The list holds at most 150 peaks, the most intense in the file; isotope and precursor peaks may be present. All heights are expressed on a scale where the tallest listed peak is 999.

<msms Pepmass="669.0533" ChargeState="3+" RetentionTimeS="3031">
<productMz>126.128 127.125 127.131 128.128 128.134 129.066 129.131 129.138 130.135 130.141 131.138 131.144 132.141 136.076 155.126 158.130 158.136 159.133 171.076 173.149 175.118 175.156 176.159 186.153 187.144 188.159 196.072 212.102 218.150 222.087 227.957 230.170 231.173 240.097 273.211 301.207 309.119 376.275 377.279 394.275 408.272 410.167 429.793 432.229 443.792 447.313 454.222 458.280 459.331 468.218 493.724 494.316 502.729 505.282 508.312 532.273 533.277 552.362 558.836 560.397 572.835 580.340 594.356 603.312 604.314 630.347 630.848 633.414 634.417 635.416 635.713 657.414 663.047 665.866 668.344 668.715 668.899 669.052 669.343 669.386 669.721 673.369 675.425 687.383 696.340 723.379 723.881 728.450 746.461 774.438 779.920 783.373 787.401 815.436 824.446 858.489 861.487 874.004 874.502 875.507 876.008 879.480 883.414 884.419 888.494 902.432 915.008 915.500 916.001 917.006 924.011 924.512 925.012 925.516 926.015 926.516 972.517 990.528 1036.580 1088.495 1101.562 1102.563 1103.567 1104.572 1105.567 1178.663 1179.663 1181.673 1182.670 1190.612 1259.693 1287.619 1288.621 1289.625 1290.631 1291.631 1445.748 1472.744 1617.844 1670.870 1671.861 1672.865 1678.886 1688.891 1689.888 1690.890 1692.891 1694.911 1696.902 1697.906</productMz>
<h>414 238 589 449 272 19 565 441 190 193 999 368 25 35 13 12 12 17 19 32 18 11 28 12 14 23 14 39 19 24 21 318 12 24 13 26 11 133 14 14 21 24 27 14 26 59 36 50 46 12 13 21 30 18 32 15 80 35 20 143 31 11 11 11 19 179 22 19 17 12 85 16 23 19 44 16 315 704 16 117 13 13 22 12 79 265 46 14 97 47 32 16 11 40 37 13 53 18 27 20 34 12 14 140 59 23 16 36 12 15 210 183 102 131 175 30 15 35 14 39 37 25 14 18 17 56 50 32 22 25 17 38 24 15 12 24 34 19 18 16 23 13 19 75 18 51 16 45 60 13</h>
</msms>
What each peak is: y(1) +K(+229.16) = 376.275, y(2) +A = 447.313, y(3) +L = 560.397, y(4) +D = 675.425, y(5) +A = 746.461, y(6) +D = 861.487, y(7) +E = 990.528, y(9) +AE = 1190.612, y(10)²⁺ +K(+229.16) = 774.438, b(1) +(+229.16)-K(+100.02) = 458.280, b(2)²⁺ +K(+229.16) = 408.272, b(3)²⁺ +A = 443.792, b(4)²⁺ +E = 508.312, b(5)²⁺ +E = 572.835, b(6) +D = 1259.693, b(6)²⁺ = 630.347, b(7)²⁺ +A = 665.866, b(8) +D = 1445.748, b(8)²⁺ = 723.379, b(9)²⁺ +L = 779.920, b(10)²⁺ +A = 815.436, y(4)-H2O = 657.414, y(5)-H2O = 728.450, y(7)-H2O = 972.517, y(8)-H2O = 1101.562, precursor-H2O³⁺ = 663.047, precursor³⁺ = 669.052, internal-K(+229.16)AEE = 687.383, whole tag = 230.170, reporter = 126.128, reporter = 127.125, reporter = 127.131, reporter = 128.128, reporter = 128.134, reporter = 129.131, reporter = 129.138, reporter = 130.135, reporter = 130.141, reporter = 131.138, reporter = 131.144, reporter isotope = 132.141, whole tag isotope = 231.173, y(1) isotope = 377.279, b(6)²⁺ isotope = 630.848, precursor³⁺ isotope = 669.386, precursor³⁺ 2nd isotope = 669.721, b(8)²⁺ isotope = 723.881, y(8)-H2O isotope = 1102.563, y(8)-H2O 2nd isotope = 1103.567, y(8)-H2O 3rd isotope = 1104.572
Proposed peptides:
#1 (+229.16)-K(+100.02)K(+229.16)AEEDADLAK(+229.16) 90%
Modified residues: a TMT 6/10/11-plex tag on the N-terminus, succinylation on K1, a TMT 6/10/11-plex tag on K2 and a TMT 6/10/11-plex tag on K11
Chemical formula: C79[13C]12H152N17[15N]3O29
Calculated monoisotopic mass: 2004.1348 Da
Mass error: +1.6 ppm
Share of listed intensity explained: 68%
Cleavages seen: 10 of 10
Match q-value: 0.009
Measured neutral mass: 2004.138 Da

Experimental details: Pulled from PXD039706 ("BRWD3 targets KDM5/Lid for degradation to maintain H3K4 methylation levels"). The specimen is from Drosophila melanogaster. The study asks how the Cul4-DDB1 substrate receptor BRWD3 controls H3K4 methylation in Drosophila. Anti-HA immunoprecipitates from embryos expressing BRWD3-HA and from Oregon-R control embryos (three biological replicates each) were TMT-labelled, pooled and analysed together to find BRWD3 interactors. Sample conditions: material: embryos; time: 18-24 h after egg laying; extract: anti-HA immunoprecipitation; mixed conditions: BRWD3-HA IP and Oregon-R control IP, 3 replicates each. Proteolytic enzyme: trypsin. MS2 spectra: HCD, acquired on Orbitrap Fusion.